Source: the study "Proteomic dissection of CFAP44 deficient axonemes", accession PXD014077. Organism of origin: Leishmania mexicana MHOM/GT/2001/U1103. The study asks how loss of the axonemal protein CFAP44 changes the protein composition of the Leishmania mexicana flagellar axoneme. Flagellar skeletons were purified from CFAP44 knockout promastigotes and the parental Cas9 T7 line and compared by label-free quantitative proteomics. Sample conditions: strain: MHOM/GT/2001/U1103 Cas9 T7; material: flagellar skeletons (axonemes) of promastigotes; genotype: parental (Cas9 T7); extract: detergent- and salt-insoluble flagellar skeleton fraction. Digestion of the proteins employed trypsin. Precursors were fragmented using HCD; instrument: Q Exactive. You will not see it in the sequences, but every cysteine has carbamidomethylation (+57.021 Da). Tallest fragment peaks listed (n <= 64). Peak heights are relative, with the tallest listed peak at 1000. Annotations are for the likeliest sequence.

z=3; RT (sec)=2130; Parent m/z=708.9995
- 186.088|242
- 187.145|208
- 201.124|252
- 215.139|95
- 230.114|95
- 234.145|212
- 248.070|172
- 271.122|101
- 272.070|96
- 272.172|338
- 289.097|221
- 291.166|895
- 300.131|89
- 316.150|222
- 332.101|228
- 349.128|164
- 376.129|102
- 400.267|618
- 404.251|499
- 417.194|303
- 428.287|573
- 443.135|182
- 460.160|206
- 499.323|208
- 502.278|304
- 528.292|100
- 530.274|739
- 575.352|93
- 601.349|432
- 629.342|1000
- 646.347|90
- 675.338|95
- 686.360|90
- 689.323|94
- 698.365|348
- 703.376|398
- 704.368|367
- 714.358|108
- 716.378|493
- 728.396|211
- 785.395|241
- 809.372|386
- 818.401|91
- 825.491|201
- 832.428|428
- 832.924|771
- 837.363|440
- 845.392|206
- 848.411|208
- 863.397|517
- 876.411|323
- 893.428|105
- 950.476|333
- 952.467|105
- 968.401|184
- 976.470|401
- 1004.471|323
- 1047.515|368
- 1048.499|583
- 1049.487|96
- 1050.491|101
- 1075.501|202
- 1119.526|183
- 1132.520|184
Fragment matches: 428.287 -> y4, 499.323 -> y5 +A, 728.396 -> y7 +ND, 837.363 -> b7, 968.401 -> b8 +M, 809.372 -> a7
Assignment: QRGYTCAMTGDGVNDAPALK
Certainty: 90%
Chemical formula: C87H141N27O31S2 | Theoretical neutral mass: 2123.9728 Da | Share of listed intensity explained: 11% | Bond coverage: 5 of 19 | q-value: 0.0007 | From protein: Plasma membrane ATPase (LMXM_18_1520, E9ART6)
Probable co-eluting peptide: MREIVSCQAGQCGNQIGSK/3 at m/z 708.33, with 234.145 -> y2, 291.166 -> y3, 404.251 -> y4, 417.194 -> b3, 530.274 -> b4, 629.342 -> b5, 646.347 -> y6, 703.376 -> y7, 716.378 -> b6, 863.397 -> y8, 876.411 -> b7, 1004.471 -> b8, 1075.501 -> b9, 1119.526 -> y11, 1132.520 -> b10